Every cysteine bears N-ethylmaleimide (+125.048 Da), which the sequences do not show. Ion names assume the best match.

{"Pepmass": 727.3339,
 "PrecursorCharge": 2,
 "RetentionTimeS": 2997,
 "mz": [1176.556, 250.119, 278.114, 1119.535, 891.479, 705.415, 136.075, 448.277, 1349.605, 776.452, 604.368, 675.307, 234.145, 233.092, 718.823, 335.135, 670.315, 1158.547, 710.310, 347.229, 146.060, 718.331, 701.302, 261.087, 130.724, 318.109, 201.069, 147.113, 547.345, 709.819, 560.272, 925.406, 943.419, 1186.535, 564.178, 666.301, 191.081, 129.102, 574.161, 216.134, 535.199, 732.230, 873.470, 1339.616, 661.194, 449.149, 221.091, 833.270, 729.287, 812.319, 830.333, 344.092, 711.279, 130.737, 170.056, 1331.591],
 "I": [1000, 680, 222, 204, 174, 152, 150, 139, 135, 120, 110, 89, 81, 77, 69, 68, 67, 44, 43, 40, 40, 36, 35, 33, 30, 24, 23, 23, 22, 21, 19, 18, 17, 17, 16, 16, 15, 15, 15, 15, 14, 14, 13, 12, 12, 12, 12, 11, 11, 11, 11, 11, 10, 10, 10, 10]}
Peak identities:
129.102 → y1-H2O
136.075 → Y immonium
147.113 → y1
216.134 → y2-H2O
221.091 → int YG
234.145 → y2
250.119 → a2
261.087 → b2-NH3
278.114 → b2
318.109 → b3-NH3
335.135 → b3
344.092 → int CD
347.229 → y3
448.277 → y4
449.149 → int YGC
547.345 → y5
560.272 → y10++
564.178 → int YGCD
604.368 → y6
661.194 → b5-NH3
670.315 → y12++
705.415 → y7
718.331 → parent-H2O++
718.823 → parent-NH3++
732.230 → b6-NH3
776.452 → y8
833.270 → b7-NH3
873.470 → y9-H2O
891.479 → y9
1119.535 → y10
1158.547 → y11-H2O
1176.556 → y11
1339.616 → y12
Match: NYGCDATGVTLSK (0.99)
Modifications: only the fixed ones
Elemental formula: C61H96N16O23S
Mass error: -1.5 ppm
Backbone bonds with an ion: 12 of 12
Measured neutral mass: 1452.653 Da
Order not fixed by the main ion series: none

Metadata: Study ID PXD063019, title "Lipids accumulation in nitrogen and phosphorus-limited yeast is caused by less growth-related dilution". The study's record names Yarrowia lipolytica and Rhodotorula toruloides. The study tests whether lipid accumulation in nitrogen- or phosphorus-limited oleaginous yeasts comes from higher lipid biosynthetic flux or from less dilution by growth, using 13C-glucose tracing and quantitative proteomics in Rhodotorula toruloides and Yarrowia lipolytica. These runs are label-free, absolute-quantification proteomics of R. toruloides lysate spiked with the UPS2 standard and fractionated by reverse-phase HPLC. Recorded for this sample: strain: IFO0880; material: cells; method: label-free data-dependent acquisition, Orbitrap Fusion Lumos. Proteins were proteolysed with trypsin. Fragment ions were generated by HCD.